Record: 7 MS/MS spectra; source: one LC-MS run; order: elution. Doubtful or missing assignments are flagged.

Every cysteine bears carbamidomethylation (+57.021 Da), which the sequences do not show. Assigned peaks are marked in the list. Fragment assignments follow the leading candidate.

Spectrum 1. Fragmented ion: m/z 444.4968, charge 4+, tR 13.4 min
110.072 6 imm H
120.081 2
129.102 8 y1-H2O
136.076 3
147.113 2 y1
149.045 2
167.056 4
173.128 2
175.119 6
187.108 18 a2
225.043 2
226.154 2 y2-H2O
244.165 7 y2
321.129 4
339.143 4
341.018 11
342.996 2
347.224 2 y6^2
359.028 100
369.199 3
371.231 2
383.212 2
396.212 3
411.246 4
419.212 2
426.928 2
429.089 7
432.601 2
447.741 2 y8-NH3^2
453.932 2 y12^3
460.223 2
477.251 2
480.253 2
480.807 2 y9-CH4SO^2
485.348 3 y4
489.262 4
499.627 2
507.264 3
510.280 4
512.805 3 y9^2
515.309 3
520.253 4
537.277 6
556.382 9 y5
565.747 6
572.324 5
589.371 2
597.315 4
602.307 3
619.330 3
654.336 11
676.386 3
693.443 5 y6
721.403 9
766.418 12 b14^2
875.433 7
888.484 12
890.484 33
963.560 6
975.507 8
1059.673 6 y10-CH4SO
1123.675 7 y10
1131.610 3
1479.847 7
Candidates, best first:
- DVSNHVVLAM[+15.9949]HALKPK (confidence 0.99)
Modified residues: oxidation on M10
Monoisotopic mass: 1773.9560 Da
Matched intensity: 23%
Bond coverage: 8 of 15
Protein's organism: Chlamydomonas reinhardtii

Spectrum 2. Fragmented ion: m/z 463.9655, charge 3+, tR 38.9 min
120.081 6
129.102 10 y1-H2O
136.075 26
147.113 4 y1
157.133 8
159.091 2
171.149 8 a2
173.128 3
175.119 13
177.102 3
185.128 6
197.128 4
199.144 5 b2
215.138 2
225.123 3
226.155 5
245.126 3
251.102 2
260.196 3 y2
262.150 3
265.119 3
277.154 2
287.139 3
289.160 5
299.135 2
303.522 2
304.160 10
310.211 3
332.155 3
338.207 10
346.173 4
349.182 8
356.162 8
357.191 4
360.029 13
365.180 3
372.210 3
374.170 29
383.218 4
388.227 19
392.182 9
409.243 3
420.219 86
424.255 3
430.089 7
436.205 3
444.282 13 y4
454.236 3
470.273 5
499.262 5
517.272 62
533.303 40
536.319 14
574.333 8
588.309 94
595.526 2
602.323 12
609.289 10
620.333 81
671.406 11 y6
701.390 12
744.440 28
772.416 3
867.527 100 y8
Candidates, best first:
- VVVPKPVNLPSLK (confidence 0.99)
Modified residues: none
Monoisotopic mass: 1388.8755 Da
Matched intensity: 18%
Bond coverage: 6 of 12
Protein's organism: Chlamydomonas reinhardtii

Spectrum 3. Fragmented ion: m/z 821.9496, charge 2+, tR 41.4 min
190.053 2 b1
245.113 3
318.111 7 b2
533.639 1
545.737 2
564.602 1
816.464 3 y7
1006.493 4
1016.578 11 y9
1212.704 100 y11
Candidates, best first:
- [+42.0106]-M[+15.9949]QLPVTVLNANTKR (confidence 0.90)
Modified residues: acetylation on the N-terminus and oxidation on M1
Monoisotopic mass: 1641.8872 Da
Matched intensity: 91%
Bond coverage: 5 of 13
Protein's organism: Chlamydomonas reinhardtii

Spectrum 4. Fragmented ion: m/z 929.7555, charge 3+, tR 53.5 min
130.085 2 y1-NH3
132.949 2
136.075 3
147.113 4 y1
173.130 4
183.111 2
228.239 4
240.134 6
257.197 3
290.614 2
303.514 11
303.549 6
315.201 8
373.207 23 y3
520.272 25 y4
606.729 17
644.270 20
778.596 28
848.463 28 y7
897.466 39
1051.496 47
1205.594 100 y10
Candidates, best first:
- TAGPM[+15.9949]M[+15.9949]IGCSEGGTSIEDLAEKFPEK (confidence 0.60)

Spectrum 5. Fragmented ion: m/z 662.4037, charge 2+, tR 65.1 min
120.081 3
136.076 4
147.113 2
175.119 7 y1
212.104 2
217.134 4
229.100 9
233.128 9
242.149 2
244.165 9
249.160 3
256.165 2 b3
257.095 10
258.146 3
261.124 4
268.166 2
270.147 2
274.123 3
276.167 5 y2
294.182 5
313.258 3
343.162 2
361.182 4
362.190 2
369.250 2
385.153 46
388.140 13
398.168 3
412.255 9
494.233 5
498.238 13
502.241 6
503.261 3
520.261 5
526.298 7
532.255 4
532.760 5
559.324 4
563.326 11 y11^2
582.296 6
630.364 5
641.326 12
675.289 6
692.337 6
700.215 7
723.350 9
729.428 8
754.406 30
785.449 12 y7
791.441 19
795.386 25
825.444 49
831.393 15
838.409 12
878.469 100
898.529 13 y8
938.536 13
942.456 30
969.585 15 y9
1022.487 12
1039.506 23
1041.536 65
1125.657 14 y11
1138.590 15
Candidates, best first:
- VVGVAIAPLLDTR (confidence 0.90)
Modified residues: none
Monoisotopic mass: 1322.7922 Da
Matched intensity: 10%
Bond coverage: 7 of 12
Protein's organism: Chlamydomonas reinhardtii

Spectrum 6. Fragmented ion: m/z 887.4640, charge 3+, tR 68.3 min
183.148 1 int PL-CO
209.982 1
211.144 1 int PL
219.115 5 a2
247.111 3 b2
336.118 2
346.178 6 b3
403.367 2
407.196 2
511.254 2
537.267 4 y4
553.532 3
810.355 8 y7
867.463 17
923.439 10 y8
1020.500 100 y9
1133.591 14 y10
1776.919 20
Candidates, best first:
- M[+15.9949]VVSNLGAKPLCIQIPIGSEDQFK (confidence 0.90)
Modified residues: oxidation on M1
Monoisotopic mass: 2659.3713 Da
Matched intensity: 76%
Bond coverage: 7 of 23
Protein's organism: Chlamydomonas reinhardtii

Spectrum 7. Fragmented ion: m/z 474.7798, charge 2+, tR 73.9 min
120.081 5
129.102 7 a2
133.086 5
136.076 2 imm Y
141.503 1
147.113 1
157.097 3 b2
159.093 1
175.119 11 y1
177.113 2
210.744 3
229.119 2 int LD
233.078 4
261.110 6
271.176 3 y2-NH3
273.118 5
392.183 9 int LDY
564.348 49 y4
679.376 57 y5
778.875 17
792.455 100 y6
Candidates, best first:
- GVLDYLLR (confidence 0.99)
Modified residues: none
Monoisotopic mass: 947.5440 Da
Matched intensity: 82%
Bond coverage: 4 of 7
Protein's organism: Chlamydomonas reinhardtii

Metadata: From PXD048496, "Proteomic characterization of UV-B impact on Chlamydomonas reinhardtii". Sample: Chlamydomonas reinhardtii. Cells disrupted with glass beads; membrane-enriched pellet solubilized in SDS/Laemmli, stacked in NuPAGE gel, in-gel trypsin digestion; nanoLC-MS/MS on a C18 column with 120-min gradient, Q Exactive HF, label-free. Proteolysis was carried out with trypsin. Acquisition was done on Q Exactive HF.